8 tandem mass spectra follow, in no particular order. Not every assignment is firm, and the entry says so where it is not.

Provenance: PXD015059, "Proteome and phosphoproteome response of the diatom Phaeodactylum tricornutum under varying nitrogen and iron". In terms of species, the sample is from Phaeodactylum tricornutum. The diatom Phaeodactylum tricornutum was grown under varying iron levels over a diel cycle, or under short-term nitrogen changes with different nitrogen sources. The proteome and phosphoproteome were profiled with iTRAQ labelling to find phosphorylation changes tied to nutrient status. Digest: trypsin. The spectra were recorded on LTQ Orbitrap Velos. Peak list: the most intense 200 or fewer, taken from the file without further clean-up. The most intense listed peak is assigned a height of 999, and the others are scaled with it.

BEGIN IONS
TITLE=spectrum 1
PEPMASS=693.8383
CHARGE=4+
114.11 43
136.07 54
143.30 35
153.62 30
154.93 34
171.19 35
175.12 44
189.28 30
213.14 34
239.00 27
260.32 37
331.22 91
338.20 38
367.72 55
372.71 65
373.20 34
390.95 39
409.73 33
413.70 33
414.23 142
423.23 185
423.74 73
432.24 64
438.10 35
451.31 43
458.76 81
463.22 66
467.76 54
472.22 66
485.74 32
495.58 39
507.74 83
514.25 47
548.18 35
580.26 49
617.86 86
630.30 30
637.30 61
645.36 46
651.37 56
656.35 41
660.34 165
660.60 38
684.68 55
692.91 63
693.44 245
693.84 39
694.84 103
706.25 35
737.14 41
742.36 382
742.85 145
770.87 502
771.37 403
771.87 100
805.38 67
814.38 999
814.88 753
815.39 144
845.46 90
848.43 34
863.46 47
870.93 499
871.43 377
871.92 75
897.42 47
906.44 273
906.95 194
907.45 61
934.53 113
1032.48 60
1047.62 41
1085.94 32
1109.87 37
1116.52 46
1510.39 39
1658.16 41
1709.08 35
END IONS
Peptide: [iTRAQ8plex]-TS[Phospho]LSSTALSGPLNTEEGAPEDRR
Match probability: 0.35
Close rivals: [iTRAQ8plex]-TSLS[Phospho]STALSGPLNTEEGAPEDRR (0.25); [iTRAQ8plex]-T[Phospho]SLSSTALSGPLNTEEGAPEDRR (0.20); [iTRAQ8plex]-TSLSS[Phospho]TALSGPLNTEEGAPEDRR (0.05)
Positional isomers that this scan does not fully resolve.
Observed mass: 2771.324 Da
Assignments under the best match: 114.11 reporter ion, 175.12 y1, 331.22 y2, 373.20 internal STAL, 514.25 y14^3, 693.84 prec^4, 742.36 y13^2, 770.87 y14^2, 771.37 y14^2 13C, 771.87 y14^2 13C2, 805.38 y15-18^2, 814.38 y15^2, 814.88 y15^2 13C, 815.39 y15^2 13C2, 870.93 y16^2, 871.43 y16^2 13C, 906.44 y17^2, 906.95 y17^2 13C, 907.45 y17^2 13C2

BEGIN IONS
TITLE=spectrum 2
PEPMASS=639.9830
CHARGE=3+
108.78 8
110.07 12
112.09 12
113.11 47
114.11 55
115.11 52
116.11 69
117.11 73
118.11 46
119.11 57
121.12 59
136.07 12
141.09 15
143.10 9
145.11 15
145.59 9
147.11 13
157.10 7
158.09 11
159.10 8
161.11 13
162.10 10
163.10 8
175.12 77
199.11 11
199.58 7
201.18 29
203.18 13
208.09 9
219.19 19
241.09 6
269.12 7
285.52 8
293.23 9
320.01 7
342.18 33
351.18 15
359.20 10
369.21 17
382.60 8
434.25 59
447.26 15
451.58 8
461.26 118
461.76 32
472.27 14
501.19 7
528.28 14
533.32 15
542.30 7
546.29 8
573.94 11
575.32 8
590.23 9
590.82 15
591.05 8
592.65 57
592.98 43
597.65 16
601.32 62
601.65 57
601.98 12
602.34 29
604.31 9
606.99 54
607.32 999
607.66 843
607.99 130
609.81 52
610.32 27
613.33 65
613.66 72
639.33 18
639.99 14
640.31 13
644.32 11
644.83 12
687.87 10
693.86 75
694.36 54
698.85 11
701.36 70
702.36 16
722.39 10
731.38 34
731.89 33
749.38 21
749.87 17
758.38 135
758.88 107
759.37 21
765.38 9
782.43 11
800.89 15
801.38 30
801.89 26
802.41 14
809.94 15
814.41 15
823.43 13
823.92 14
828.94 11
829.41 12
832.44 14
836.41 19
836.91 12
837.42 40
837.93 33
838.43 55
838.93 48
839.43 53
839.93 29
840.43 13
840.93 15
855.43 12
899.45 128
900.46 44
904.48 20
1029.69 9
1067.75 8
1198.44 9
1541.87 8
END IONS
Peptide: [iTRAQ8plex]-EVS[Phospho]YRPTPTGSPSR
Match probability: 0.99
Precursor mass error: -1.5 ppm; Observed mass: 1916.927 Da
Assignments: 112.09 imm(R-17), 113.11 reporter ion, 114.11 reporter ion, 115.11 reporter ion, 116.11 reporter ion, 117.11 reporter ion, 118.11 reporter ion, 119.11 reporter ion, 121.12 reporter ion, 136.07 imm(Y), 158.09 y1-17, 175.12 y1, 199.11 internal PT, 342.18 y3-17, 351.18 y7^2, 359.20 y3, 434.25 b1, 461.26 b5-98^2, 461.76 b5-98^2 13C, 528.28 y10^2, 533.32 b2, 602.34 b3-98, 604.31 y6, 607.32 prec-98^3, 607.66 prec-98^3 13C, 607.99 prec-98^3 13C2, 609.81 y11^2, 610.32 y11^2 13C, 644.32 y12-98^2, 644.83 y12-98^2 13C, 687.87 b10-98^2, 693.86 y13-98^2, 694.36 y13-98^2 13C, 701.36 y7, 702.36 y7 13C, 731.38 b11-98^2, 802.41 y8, 823.43 b13-98^2, 899.45 y9, 900.46 y9 13C

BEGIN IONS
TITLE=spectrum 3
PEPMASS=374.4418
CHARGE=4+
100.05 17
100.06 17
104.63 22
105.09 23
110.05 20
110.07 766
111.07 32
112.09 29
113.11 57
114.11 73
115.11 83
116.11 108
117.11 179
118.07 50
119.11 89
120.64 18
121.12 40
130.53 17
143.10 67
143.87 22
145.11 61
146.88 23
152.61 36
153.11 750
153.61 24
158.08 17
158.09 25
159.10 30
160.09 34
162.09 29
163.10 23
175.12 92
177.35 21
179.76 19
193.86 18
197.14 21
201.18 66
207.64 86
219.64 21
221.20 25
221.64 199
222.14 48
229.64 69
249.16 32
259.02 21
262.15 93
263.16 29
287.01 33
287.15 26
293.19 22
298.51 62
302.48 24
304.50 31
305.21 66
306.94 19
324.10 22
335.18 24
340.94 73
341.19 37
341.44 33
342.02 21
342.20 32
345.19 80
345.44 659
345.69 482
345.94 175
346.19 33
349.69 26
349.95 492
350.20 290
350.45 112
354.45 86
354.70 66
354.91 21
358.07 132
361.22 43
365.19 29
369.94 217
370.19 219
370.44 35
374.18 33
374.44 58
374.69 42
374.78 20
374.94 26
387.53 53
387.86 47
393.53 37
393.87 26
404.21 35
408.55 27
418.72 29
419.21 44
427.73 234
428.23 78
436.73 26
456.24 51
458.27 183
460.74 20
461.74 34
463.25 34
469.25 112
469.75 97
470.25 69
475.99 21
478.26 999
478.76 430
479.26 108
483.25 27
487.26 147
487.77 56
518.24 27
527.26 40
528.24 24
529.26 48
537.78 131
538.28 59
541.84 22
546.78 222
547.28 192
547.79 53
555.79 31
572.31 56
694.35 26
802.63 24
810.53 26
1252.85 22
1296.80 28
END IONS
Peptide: [iTRAQ8plex]-HTGS[Phospho]RNPVSR
Match probability: 0.80
Close rivals: [iTRAQ8plex]-HT[Phospho]GSRNPVSR (0.20)
Positional isomers that this scan does not fully resolve.
Observed mass: 1493.738 Da
Assignments under the best match: 110.07 imm(H), 111.07 imm(H) 13C, 112.09 imm(R-17), 113.11 reporter ion, 114.11 reporter ion, 115.11 reporter ion, 116.11 reporter ion, 117.11 reporter ion, 119.11 reporter ion, 121.12 reporter ion, 158.09 y1-17, 175.12 y1, 221.64 b1^2, 222.14 b1^2 13C, 229.64 y4^2, 262.15 y2, 263.16 y2 13C, 335.18 b4-98^2, 349.95 prec-98^4, 350.20 prec-98^4 13C, 350.45 prec-98^4 13C2, 361.22 y3, 369.94 prec-18^4, 370.19 prec-17^4, 370.44 prec-17^4 13C, 374.44 prec^4, 374.69 prec^4 13C, 374.94 prec^4 13C2, 427.73 y8-98^2, 428.23 y8-98^2 13C, 458.27 y4, 478.26 y9-98^2, 478.76 y9-98^2 13C, 479.26 y9-98^2 13C2, 518.24 y9-18^2, 572.31 y5

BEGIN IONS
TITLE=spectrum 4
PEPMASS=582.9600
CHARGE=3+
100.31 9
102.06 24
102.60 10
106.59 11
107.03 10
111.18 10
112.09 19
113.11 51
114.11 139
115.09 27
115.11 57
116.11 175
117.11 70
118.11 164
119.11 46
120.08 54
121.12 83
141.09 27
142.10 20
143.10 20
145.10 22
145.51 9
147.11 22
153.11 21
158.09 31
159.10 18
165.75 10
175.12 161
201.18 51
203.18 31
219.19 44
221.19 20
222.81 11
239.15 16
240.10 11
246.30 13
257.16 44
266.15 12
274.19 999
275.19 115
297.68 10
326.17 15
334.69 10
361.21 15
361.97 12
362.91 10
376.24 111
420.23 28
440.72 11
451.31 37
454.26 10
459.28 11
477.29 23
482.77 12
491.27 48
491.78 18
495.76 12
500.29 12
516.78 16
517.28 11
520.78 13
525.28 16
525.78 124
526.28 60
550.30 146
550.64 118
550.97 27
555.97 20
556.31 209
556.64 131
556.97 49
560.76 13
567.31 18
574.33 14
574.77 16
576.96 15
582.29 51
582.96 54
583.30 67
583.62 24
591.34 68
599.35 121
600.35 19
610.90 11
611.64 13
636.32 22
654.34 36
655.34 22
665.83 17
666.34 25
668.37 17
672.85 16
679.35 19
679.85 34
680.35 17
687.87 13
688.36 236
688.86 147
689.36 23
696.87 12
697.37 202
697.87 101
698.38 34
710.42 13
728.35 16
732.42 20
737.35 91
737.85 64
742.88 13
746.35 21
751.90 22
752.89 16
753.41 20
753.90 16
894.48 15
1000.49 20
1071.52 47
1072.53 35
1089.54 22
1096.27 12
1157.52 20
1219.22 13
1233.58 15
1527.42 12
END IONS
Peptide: [iTRAQ8plex]-ATNFSRS[Phospho]PLDVR
Match probability: 0.90
Precursor mass error: -10.7 ppm; Observed mass: 1745.858 Da
Assignments: 112.09 imm(R-17), 113.11 reporter ion, 114.11 reporter ion, 115.11 reporter ion, 116.11 reporter ion, 117.11 reporter ion, 118.11 reporter ion, 119.11 reporter ion, 121.12 reporter ion, 158.09 y1-17, 175.12 y1, 257.16 y2-17, 274.19 y2, 275.19 y2 13C, 326.17 internal PLD, 334.69 y6-98^2, 376.24 b1, 459.28 b2-18, 477.29 b2, 491.27 b6^2, 525.78 b7-98^2, 526.28 b7-98^2 13C, 550.30 prec-98^3, 550.64 prec-98^3 13C, 550.97 prec-98^3 13C2, 574.77 b7^2, 576.96 prec-18^3, 582.96 prec^3, 583.30 prec^3 13C, 591.34 b3, 599.35 y5, 600.35 y5 13C, 668.37 y6-98, 688.36 b10-98^2, 688.86 b10-98^2 13C, 728.35 b10-18^2, 737.35 b10^2, 737.85 b10^2 13C

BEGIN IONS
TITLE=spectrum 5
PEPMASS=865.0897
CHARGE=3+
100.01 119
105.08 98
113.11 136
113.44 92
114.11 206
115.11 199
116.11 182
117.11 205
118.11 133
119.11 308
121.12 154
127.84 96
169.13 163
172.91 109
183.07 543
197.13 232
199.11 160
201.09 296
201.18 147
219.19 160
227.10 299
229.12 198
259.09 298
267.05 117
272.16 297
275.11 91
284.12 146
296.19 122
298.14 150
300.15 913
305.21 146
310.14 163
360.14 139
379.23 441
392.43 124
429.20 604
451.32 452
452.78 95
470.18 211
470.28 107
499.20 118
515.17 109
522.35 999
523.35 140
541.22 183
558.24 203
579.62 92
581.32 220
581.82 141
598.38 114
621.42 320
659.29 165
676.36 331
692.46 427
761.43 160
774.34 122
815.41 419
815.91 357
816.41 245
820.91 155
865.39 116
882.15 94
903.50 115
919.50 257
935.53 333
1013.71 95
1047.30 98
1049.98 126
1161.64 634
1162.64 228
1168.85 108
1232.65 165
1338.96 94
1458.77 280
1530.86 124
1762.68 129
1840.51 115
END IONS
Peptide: [Acetyl]-SAVEETPVVT[Phospho]PEAPEGGEAVAK[iTRAQ8plex]
Match probability: 0.90
Close rivals: [Acetyl]-SAVEET[Phospho]PVVTPEAPEGGEAVAK[iTRAQ8plex] (0.10)
Positional isomers that this scan does not fully resolve.
Precursor mass error: -1.6 ppm; Observed mass: 2592.247 Da
Assignments under the best match: 113.11 reporter ion, 114.11 reporter ion, 115.11 reporter ion, 116.11 reporter ion, 117.11 reporter ion, 118.11 reporter ion, 119.11 reporter ion, 121.12 reporter ion, 169.13 internal PV-28, 183.07 b2-18, 197.13 internal PV, 199.11 internal TP, 201.09 b2, 227.10 internal PE, 229.12 internal VE, 259.09 internal EE, 272.16 a3, 284.12 internal PEG, 298.14 internal PEA, 300.15 b3, 360.14 internal EET, 429.20 b4, 451.32 y1, 470.18 internal PEGGE, 522.35 y2, 541.22 internal PEGGEA, 558.24 b5, 581.32 y9^2, 581.82 y9^2 13C, 621.42 y3, 659.29 b6, 692.46 y4, 935.53 y7, 1161.64 y9, 1162.64 y9 13C, 1232.65 y10, 1458.77 y12

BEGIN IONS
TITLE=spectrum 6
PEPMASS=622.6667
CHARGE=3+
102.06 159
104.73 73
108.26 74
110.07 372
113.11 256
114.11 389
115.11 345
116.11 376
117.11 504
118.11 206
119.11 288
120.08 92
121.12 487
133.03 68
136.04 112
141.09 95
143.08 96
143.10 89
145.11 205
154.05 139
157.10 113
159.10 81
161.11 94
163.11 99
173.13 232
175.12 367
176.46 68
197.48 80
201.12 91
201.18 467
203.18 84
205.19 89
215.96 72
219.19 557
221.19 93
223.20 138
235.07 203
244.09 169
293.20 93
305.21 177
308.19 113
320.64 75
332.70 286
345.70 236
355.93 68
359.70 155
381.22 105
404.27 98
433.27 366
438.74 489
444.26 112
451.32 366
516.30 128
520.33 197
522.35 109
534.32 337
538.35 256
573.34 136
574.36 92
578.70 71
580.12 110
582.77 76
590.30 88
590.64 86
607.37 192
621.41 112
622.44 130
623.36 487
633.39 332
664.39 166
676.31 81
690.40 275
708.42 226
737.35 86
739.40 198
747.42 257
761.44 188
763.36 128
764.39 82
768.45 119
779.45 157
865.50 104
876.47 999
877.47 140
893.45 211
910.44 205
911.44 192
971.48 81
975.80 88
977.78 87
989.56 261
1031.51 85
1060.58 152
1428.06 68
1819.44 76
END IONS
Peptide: [iTRAQ8plex]-QTVNELATS[Phospho]SK[iTRAQ8plex]
Match probability: 0.85
Close rivals: [iTRAQ8plex]-QTVNELATSS[Phospho]K[iTRAQ8plex] (0.10)
Positional isomers that this scan does not fully resolve.
Precursor mass error: +1.4 ppm; Observed mass: 1864.978 Da
Assignments under the best match: 102.06 imm(E), 113.11 reporter ion, 114.11 reporter ion, 115.11 reporter ion, 116.11 reporter ion, 117.11 reporter ion, 118.11 reporter ion, 119.11 reporter ion, 121.12 reporter ion, 433.27 b1, 451.32 y1, 516.30 b2-18, 520.33 y2-18, 534.32 b2, 538.35 y2, 607.37 y3-98, 633.39 b3, 708.42 y4-98, 747.42 b4, 779.45 y5-98, 876.47 b5, 877.47 b5 13C, 989.56 b6, 1060.58 b7

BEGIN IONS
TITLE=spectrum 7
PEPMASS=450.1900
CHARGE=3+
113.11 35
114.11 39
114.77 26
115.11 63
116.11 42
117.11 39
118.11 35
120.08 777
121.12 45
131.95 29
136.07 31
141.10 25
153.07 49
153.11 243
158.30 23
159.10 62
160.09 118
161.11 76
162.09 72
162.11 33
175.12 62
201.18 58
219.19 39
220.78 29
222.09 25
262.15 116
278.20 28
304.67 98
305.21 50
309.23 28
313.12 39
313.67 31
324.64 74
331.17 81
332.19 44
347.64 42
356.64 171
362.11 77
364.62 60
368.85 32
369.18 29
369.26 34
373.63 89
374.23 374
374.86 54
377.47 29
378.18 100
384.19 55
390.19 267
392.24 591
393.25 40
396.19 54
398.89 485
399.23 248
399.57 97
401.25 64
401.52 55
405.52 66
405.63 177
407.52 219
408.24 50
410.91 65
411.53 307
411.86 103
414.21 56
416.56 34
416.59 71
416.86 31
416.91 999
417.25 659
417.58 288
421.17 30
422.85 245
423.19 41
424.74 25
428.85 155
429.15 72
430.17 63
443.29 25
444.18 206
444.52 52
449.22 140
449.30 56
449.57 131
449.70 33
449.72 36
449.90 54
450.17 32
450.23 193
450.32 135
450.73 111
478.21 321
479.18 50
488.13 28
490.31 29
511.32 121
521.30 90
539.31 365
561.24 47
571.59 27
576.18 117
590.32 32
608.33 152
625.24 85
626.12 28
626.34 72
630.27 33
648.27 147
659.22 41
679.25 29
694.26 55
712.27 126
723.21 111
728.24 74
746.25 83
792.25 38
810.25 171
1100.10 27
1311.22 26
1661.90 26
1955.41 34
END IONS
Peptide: [iTRAQ8plex]-SFSM[Oxidation]M[Oxidation]S[Phospho]SR
Match probability: 0.85
Close rivals: [iTRAQ8plex]-SFSM[Oxidation]M[Oxidation]SS[Phospho]R (0.10)
Positional isomers that this scan does not fully resolve.
Precursor mass error: -1.9 ppm; Observed mass: 1347.548 Da
Assignments under the best match: 113.11 reporter ion, 114.11 reporter ion, 115.11 reporter ion, 116.11 reporter ion, 117.11 reporter ion, 118.11 reporter ion, 121.12 reporter ion, 175.12 y1, 262.15 y2, 313.12 y5-98^2, 331.17 y3-98, 356.64 y6-98^2, 362.11 y5^2, 373.63 y6-64^2, 392.24 b1, 393.25 b1 13C, 405.63 y6^2, 428.85 prec-64^3, 429.15 y3, 430.17 y7-98^2, 444.18 prec-18^3, 444.52 prec-18^3 13C, 478.21 y4-98, 511.32 a2, 521.30 b2-18, 539.31 b2, 576.18 y4, 608.33 b3-18, 625.24 y5-98, 626.34 b3, 659.22 y5-64, 712.27 y6-98, 723.21 y5, 746.25 y6-64, 792.25 y6-18, 810.25 y6

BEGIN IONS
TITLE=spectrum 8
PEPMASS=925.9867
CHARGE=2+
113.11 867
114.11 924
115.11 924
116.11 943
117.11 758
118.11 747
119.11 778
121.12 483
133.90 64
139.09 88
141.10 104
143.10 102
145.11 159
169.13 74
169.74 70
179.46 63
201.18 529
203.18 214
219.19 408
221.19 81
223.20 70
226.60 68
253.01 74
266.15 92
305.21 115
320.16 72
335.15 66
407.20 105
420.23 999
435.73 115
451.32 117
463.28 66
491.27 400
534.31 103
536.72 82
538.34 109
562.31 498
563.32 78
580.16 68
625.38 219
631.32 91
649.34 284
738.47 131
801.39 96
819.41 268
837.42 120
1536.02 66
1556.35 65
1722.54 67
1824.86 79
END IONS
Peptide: [iTRAQ8plex]-DAASTS[Phospho]PVLSSK[iTRAQ8plex]
Match probability: 0.80
Close rivals: [iTRAQ8plex]-DAAST[Phospho]SPVLSSK[iTRAQ8plex] (0.15)
Positional isomers that this scan does not fully resolve.
Observed mass: 1849.959 Da
Assignments under the best match: 113.11 reporter ion, 114.11 reporter ion, 115.11 reporter ion, 116.11 reporter ion, 117.11 reporter ion, 118.11 reporter ion, 119.11 reporter ion, 121.12 reporter ion, 305.21 whole tag, 420.23 b1, 451.32 y1, 491.27 b2, 534.31 a3, 538.34 y2, 562.31 b3, 625.38 y3, 631.32 b4-18, 649.34 b4, 819.41 b6-98